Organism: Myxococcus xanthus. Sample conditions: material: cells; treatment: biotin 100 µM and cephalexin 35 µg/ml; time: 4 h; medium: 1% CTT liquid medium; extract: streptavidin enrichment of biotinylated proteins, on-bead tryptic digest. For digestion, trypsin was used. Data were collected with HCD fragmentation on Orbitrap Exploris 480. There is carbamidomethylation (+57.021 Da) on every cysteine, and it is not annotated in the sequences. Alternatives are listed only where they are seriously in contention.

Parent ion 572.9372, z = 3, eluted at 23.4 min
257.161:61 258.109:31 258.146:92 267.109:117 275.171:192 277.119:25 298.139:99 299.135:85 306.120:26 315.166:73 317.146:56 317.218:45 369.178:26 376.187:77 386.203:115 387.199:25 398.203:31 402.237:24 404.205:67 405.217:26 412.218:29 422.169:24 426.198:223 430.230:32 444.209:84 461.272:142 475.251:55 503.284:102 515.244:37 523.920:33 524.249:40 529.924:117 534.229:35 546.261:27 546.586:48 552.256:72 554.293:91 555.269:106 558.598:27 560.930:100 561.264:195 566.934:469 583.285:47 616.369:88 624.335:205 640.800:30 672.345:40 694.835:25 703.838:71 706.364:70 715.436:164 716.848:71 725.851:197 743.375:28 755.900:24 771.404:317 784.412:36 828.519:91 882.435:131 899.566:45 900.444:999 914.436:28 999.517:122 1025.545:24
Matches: no reliable match
Precursor neutral mass: 1715.790 Da